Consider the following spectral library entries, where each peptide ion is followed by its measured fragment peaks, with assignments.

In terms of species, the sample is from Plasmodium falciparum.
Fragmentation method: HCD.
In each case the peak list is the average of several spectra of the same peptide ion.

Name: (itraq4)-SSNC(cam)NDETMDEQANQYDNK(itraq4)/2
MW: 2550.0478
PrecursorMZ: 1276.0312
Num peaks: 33
100.152 76
104.914 87
107.972 97
110.020 76
145.107 167 cleaved tag
210.619 93
232.142 153 b1
261.156 79
291.213 211 y1
405.255 999 y2
433.217 95 b3
520.284 348 y3
606.719 88
611.002 103
683.350 322 y4
707.286 135 b5
822.309 353 b6
908.149 97
925.430 153 y6
926.482 108
951.352 276 b7
952.370 101 b7 isotope
996.497 140 y7
1034.365 99 b8-H2O
1052.390 145 b8
1053.446 111
1082.422 88
1089.244 89
1193.944 102
1205.981 90
1236.542 119 y9-NH3
1298.480 130 b10
1996.213 126
Conf.: 99%

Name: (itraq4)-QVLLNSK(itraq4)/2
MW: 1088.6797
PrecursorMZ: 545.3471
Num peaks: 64
129.102 146
136.076 100
143.103 27
143.109 37
145.109 806 cleaved tag
162.135 101
175.119 91
183.113 36
228.182 113
230.198 33
245.173 228 a1
246.194 24
258.194 42
273.169 999 b1
289.212 31
291.216 696 y1
301.200 34
323.208 32
341.219 87 internal-LLN
344.242 105 a2
360.238 72 y2-H2O
371.256 33
372.237 578 b2
377.246 23
378.248 673 y2
388.268 33
402.248 34
405.261 25
440.302 22
457.327 138 a3
458.237 42
461.273 22
468.296 29 b3-NH3
474.282 49 y3-H2O
475.265 149 y3-NH3
485.322 592 b3
491.290 31
492.292 934 y3
503.260 35
503.370 27
522.840 25
527.829 32
536.338 105 precursor-H2O 2+
536.836 749 precursor-NH3 2+
570.413 38 a4
587.364 39 y4-H2O
588.350 50 y4-NH3
598.407 202 b4
604.375 37
605.376 920 y4
700.450 28 y5-H2O
701.434 44 y5-NH3
712.450 89 b5
717.461 24
718.460 773 y5
800.497 47 y6-NH3
816.526 25
817.530 591 y6
910.553 41
911.538 49
927.576 119
928.563 365
944.587 24
945.589 725
Conf.: 99%